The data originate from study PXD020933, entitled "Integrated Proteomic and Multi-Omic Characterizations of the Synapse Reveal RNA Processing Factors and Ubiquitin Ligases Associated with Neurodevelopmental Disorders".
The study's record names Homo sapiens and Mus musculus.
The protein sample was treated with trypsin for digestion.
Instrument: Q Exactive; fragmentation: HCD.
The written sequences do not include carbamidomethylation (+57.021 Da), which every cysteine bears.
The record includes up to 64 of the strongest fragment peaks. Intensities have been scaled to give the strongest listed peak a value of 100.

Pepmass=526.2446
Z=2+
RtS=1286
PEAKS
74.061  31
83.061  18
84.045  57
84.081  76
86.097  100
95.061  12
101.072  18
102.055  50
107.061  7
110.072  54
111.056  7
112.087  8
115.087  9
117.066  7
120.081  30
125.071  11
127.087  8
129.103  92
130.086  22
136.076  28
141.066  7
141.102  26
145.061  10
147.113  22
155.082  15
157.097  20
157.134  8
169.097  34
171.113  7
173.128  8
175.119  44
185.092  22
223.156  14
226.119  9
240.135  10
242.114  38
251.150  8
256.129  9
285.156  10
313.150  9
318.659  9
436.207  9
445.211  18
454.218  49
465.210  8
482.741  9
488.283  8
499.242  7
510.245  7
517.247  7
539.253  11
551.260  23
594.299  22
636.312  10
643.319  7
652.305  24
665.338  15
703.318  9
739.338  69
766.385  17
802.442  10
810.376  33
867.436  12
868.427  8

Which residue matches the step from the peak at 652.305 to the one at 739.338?
The observed gap, 87.033, agrees with the residue mass of serine (S), 87.032.

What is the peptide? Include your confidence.
1. SGPASTFNDR	0.99

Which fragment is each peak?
{"175.119": "y1", "551.260": "y4", "652.305": "y5", "739.338": "y6", "810.376": "y7", "454.218": "y8++", "145.061": "b2", "242.114": "b3", "313.150": "b4", "445.211": "y8-H2O++", "117.066": "a2", "285.156": "a4", "226.119": "GPA internal", "256.129": "PAS internal", "74.061": "imm T", "112.087": "imm R-NH3", "120.081": "imm F"}

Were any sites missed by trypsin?
There are none.

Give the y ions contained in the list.
y1, y4, y5, y6, y7 and y8.